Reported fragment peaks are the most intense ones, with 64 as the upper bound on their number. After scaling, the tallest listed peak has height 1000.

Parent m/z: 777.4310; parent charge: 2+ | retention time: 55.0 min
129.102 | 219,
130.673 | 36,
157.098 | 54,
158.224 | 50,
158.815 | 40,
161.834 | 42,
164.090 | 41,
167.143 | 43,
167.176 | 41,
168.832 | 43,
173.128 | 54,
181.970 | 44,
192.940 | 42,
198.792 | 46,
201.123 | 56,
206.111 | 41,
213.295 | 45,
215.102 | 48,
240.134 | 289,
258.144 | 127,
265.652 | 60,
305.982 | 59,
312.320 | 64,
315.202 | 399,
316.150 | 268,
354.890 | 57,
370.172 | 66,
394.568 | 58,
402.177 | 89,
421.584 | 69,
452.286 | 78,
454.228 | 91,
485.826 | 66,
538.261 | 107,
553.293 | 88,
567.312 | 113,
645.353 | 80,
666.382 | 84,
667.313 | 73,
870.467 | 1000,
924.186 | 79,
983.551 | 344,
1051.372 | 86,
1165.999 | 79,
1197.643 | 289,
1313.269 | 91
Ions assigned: 129.102 a2; 157.098 b2; 201.123 y2-NH3; 215.102 internal VD; 240.134 b3-H2O; 258.144 b3; 315.202 y3; 316.150 internal TVD; 370.172 internal PQGS; 454.228 b5-H2O; 553.293 b6-H2O; 645.353 y7; 666.382 b7-H2O; 870.467 y9; 983.551 y10; 1197.643 y12
Putative IDs: {"GVTVDVLPQGSSVPAK": 0.90}
Formula: C68H116N18O23 | Calculated mass: 1552.8461 Da | Error: +0.9 ppm | Explained intensity: 66% | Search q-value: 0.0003 | Protein: SD-repeat containing protein B domain-containing protein (THSYN_24390, A0A2K8UDV8) | Species: Candidatus Thiodictyon | Neutral mass: 1552.847 Da

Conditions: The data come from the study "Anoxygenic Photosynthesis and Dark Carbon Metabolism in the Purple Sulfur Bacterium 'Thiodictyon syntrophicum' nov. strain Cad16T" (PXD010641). The sample was sourced from Candidatus Thiodictyon syntrophicum str. Cad16. Sample details: strain: Cad16T; genome: GCA_002813775.1; material: cells from in situ dialysis bag culture; medium: autotrophic Pfennig's medium II; setting: Lake Cadagno chemocline, in situ. Enzyme used for proteolysis: trypsin. Tandem mass spectra were obtained on Q Exactive by means of HCD fragmentation.